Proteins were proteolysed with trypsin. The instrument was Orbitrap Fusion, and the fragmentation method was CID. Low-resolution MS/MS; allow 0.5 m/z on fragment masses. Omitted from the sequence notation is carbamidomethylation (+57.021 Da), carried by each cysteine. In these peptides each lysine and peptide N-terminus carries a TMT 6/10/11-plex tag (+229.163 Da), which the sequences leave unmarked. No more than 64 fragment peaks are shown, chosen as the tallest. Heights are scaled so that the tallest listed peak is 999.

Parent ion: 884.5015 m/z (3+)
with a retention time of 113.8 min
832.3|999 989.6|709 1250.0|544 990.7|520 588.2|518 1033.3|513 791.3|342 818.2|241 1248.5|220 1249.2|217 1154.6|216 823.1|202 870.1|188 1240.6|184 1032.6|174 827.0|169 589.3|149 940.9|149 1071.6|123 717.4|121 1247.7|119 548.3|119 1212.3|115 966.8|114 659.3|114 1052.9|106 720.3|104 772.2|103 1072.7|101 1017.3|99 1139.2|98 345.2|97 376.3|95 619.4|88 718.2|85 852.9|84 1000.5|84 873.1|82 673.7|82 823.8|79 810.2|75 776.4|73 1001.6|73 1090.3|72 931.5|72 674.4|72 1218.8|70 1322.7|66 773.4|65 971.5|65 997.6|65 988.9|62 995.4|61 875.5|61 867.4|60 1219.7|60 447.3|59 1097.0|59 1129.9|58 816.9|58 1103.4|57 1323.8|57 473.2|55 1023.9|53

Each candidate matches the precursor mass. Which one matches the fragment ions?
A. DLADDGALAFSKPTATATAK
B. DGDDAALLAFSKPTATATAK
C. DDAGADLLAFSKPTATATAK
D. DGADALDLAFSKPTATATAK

It is D, DGADALDLAFSKPTATATAK. Per candidate, the matched b and y ions number 21 for A, 21 for B, 26 for C and 29 for D.

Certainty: confident, 99%
Fragment assignments: b12++ (832.3), y8+ (989.6), y8+ iso1 (990.7), b4+ (588.2), y11++ or y6+ (791.3), y19++ (1154.6), b12-H2O++ (823.1), y16++ (1032.6), y12++ (827.0), b4+ iso1 (589.3), y14++ (940.9), b9+ (1071.6), y10++ (717.4), y3+ (548.3), b15++ (966.8), b5+ (659.3), b17++ (1052.9), y5+ (720.3), b9+ iso1 (1072.7), b16++ (1017.3), b1+ (345.2), y1+ (376.3), y4+ (619.4), b8+ (1000.5), y17++ (1090.3), y8-H2O+ (971.5), y15++ (997.6), y7-NH3+ (875.5), y2+ (447.3), b3+ (473.2)